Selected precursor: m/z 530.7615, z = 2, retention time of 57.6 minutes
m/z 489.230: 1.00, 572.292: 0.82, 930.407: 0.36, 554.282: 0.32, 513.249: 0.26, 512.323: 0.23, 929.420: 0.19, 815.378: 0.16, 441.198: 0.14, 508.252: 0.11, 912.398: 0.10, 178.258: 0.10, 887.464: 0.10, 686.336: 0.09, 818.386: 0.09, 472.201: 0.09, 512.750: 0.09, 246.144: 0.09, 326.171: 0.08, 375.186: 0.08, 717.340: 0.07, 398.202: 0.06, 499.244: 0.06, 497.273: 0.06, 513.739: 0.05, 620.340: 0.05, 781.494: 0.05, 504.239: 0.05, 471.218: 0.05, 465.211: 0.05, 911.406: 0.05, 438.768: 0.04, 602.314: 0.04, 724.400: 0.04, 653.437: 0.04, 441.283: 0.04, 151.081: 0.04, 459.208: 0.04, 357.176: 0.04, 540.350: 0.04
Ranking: {"EITDINENI": 0.99}
Modified residues: none | Molecular formula: C44H73N11O19 | Theoretical neutral mass: 1059.5084 Da | Backbone bonds with an ion: 7 of 8 | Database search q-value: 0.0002 | Protein: Testis-specific Y-encoded-like protein 2 (TSPYL2, Q9H2G4) | Neutral mass: 1059.508 Da | Order not shown by the fragments: E1-I2
Annotated peaks: [(489.230, "y4"), (572.292, "b5"), (554.282, "b5-H2O"), (929.420, "b8"), (815.378, "b7"), (441.198, "b4-H2O"), (912.398, "b8-NH3"), (686.336, "b6"), (818.386, "y7"), (472.201, "y4-NH3"), (246.144, "y2"), (326.171, "b3-H2O"), (375.186, "y3"), (717.340, "y6"), (471.218, "y4-H2O"), (911.406, "b8-H2O"), (602.314, "y5"), (459.208, "b4"), (357.176, "y3-H2O")]
Probable second peptide in the scan: KVNVVLQNF (2+), giving b4 441.283, b5 540.350, y5 620.340, b6 653.437, b7 781.494

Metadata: Derived from Homo sapiens. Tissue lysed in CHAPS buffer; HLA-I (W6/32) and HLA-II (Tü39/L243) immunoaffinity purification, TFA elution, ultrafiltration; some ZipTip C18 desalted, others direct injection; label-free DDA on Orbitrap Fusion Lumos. The sample: material: brain tumor tissue; clinical group: medulloblastoma; extract: HLA class I immunoprecipitation (W6/32). No protease digestion was performed before the peptides were measured. MS2 spectra: CID, acquired on Orbitrap Fusion Lumos.